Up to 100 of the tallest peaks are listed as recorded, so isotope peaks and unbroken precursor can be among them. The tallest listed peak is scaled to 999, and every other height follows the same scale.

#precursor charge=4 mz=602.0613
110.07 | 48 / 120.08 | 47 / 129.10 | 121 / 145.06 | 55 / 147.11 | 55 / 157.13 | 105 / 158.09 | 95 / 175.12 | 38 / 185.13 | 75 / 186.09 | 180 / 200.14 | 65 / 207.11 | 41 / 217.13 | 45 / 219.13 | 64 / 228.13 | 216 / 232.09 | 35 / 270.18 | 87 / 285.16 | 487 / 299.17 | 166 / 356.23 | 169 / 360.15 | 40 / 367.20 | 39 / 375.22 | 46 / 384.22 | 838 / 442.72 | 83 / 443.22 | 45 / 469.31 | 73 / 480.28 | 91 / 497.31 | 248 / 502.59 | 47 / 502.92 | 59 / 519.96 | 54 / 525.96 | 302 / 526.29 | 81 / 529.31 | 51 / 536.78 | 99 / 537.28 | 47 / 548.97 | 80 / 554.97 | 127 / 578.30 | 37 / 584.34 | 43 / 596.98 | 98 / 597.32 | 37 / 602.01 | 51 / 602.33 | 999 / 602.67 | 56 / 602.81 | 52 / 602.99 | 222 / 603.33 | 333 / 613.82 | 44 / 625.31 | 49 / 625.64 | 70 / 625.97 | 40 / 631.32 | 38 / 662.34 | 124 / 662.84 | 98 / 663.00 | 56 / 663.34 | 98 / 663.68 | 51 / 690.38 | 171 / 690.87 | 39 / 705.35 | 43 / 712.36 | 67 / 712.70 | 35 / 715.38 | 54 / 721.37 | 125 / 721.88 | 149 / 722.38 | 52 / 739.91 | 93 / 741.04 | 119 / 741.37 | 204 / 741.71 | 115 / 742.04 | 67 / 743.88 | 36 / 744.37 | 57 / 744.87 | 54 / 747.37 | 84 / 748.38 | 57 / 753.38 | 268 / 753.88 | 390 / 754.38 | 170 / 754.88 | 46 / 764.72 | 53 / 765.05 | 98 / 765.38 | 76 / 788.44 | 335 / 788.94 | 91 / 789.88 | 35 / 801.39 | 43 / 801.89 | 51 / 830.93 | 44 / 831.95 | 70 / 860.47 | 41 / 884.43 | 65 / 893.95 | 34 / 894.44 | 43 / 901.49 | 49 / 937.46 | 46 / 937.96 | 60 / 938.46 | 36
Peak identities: immonium H 110.07; immonium F 120.08; a2 157.13; y1-NH3 158.09; y1 175.12; b2 185.13; y8++ 442.72; y8++ isotope 443.22; y11++ 578.30; y12++ 613.82; y18+++ 625.31; y18+++ isotope 625.64; y18+++ 2nd isotope 625.97; y13++ 662.34; y13++ isotope 662.84; y19+++ 663.00; y19+++ isotope 663.34; y19+++ 2nd isotope 663.68; y21+++ 741.04; y21+++ isotope 741.37; y21+++ 2nd isotope 741.71; y21+++ 3rd isotope 742.04; y14++ 743.88; b22+++ 744.37; y7 747.37; y7 isotope 748.38; y22+++ 764.72; y22+++ isotope 765.05; y15++ 801.39; y15++ isotope 801.89; y8 884.43; y17++ 893.95; y17++ isotope 894.44; y18++ 937.46; y18++ isotope 937.96; y18++ 2nd isotope 938.46
What it could be: {"LASFLSGKDYPASAIHGDKSQGR": "almost certain"}
Calculated monoisotopic mass: 2404.2135 Da
Bond coverage: 13 of 22
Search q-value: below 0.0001
Protein match: DEAD-box ATP-dependent RNA helicase RhpA (Amuc_0015, B2UL73)
Organism: Akkermansia muciniphila
Order not fixed by the main ion series: S3-F4, G7-K8, S13-I15, G17-G22

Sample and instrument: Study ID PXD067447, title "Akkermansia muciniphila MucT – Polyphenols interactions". The sample derives from Akkermansia muciniphila ATCC BAA-835. Experimental condition: strain: MucT (ATCC BAA-835); material: cells; medium: basal medium; treatment: vehicle control; time: 12 h. enzyme=trypsin. The instrument in this experiment was Orbitrap Exploris 480; ions were fragmented by HCD.